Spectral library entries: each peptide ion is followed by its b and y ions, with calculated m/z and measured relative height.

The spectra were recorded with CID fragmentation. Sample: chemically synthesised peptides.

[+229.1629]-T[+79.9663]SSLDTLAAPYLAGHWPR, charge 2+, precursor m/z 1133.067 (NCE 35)
411.184 7 b1
458.251 9 y3
498.216 5 b2
548.788 3 y9++
584.307 4 y10++
585.248 3 b3
595.310 2 y4
619.825 6 y11++
652.331 13 y5
676.367 4 y12++
698.332 3 b4
723.369 12 y6
726.891 5 y13++
784.404 2 y14++
813.359 42 b5
836.453 8 y7
840.946 6 y15++
884.462 8 y16++
904.445 8 b15++
914.407 5 b6
927.979 9 y17++
997.485 11 b16++
999.516 11 y8
1027.491 33 b7
1046.011 12 b17++
1096.569 100 y9
1098.528 33 b8
1167.606 39 y10
1169.565 29 b9
1238.643 56 y11
1351.727 15 y12
1429.681 1 b11
1452.775 65 y13
1542.765 3 b12
1567.802 11 y14
1613.802 6 b13
1670.824 2 b14
1680.886 6 y15
1767.918 6 y16
1807.883 8 b15
1854.950 19 y17
1993.962 7 b16

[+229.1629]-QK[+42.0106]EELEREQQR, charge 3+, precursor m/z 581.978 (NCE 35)
175.119 9 y1
264.671 3 b2++
303.178 5 y2
329.192 3 b3++
358.229 37 b1
393.713 4 b4++
423.215 4 y6++
431.236 24 y3
479.757 97 y7++
528.334 35 b2
544.278 81 y8++
560.279 22 y4
592.827 16 b7++
608.799 4 y9++
657.377 92 b3
693.852 18 y10++
716.380 3 y5
721.378 48 b9++
785.407 93 b10++
786.419 100 b4
899.504 13 b5
1028.546 15 b6

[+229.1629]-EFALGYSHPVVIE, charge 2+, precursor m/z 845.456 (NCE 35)
556.334 5 y5
557.301 2 y10++
567.793 8 b8++
577.318 2 b3
616.319 4 b9++
665.853 28 b10++
690.402 3 b4
693.393 2 y6
715.388 100 b11++
747.424 2 b5
771.930 45 b12++
780.425 7 y7
910.487 4 b6
943.488 2 y8
997.519 6 b7
1000.510 1 y9
1134.578 12 b8

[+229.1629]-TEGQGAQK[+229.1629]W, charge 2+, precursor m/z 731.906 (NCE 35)
331.218 18 b1
460.260 53 b2
517.282 12 b3
562.355 31 y2
566.801 2 y8++
629.861 100 b8++
645.341 32 b4
690.414 19 y3
702.362 17 b5
761.451 13 y4
773.399 21 b6
818.472 45 y5
901.458 30 b7
946.531 9 y6
1003.552 72 y7
1132.595 25 y8

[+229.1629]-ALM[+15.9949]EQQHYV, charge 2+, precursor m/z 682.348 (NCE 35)
273.637 2 y4++
281.150 3 y2
301.207 5 b1
414.291 2 b2
418.208 8 y3
542.276 92 b7++
546.267 1 y4
561.327 2 b3
623.808 100 b8++
674.326 3 y5
690.369 3 b4
818.428 7 b5
946.487 29 b6
1083.545 4 b7

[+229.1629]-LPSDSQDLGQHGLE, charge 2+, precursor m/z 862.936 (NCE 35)
343.254 25 b1
455.225 21 y4
527.339 4 b3
583.283 2 y5
640.305 13 y6
642.366 56 b4
643.286 12 y12++
691.813 3 y13++
704.357 33 b11++
729.398 8 b5
732.868 94 b12++
753.389 42 y7
789.410 100 b13++
868.416 2 y8
972.484 72 b7
1083.506 30 y10
1085.568 26 b8
1142.589 14 b9
1198.533 2 y11
1270.648 59 b10
1285.566 1 y12
1382.618 34 y13

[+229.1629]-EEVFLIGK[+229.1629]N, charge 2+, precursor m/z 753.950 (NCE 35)
359.213 20 b1
460.792 9 y6++
488.255 56 b2
490.319 8 y2
547.340 55 y3
587.324 47 b3
660.424 31 y4
687.924 100 b8++
734.392 33 b4
773.508 19 y5
847.476 51 b5
920.577 41 y6
960.560 45 b6
1017.582 8 b7
1019.645 24 y7
1148.688 12 y8

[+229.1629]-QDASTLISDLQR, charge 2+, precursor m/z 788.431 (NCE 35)
303.178 2 y2
358.229 22 b1
416.262 87 y3
473.256 100 b2
516.788 2 y9++
531.289 5 y4
544.293 16 b3
618.321 16 y5
631.325 14 b4
731.405 15 y6
732.373 25 b5
844.489 11 y7
845.457 43 b6
945.536 11 y8
958.541 33 b7
1032.568 19 y9
1045.573 8 b8
1103.605 76 y10
1160.600 87 b9
1218.632 25 y11
1273.684 9 b10
1401.742 15 b11

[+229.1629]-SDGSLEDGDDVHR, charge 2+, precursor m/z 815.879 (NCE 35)
312.178 2 y2
317.202 7 b1
411.246 45 y3
432.229 42 b2
489.251 4 b3
526.273 56 y4
528.241 1 y9++
576.283 11 b4
641.300 2 y5
689.367 11 b5
698.322 100 y6
728.823 8 b12++
818.409 1 b6
933.436 97 b7
942.391 6 y8
990.458 1 b8
1055.475 4 y9
1105.485 41 b9
1142.507 3 y10
1199.529 46 y11
1220.512 49 b10
1314.556 5 y12
1319.580 13 b11
1456.639 10 b12

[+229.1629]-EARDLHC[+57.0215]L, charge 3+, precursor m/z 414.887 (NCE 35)
132.102 1 y1
292.133 21 y2
293.679 4 b3++
351.193 19 b4++
359.213 19 b1
407.735 5 b5++
429.191 2 y3
430.250 1 b2
442.724 26 y7++
476.264 100 b6++
542.276 5 y4
556.279 21 b7++

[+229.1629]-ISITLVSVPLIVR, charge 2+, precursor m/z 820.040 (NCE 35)
343.254 34 b1
430.286 49 b2
441.792 3 y8++
500.355 1 y4
543.370 32 b3
548.858 1 y10++
597.408 46 y5
605.400 3 y11++
644.418 47 b4
648.916 6 y12++
696.477 41 y6
757.502 48 b5
783.509 100 y7
856.570 57 b6
882.577 66 y8
943.603 27 b7
995.661 43 y9
1042.671 16 b8
1096.709 96 y10
1139.724 1 b9
1209.793 26 y11
1252.808 3 b10
1296.825 100 y12
1365.892 2 b11
1464.960 6 b12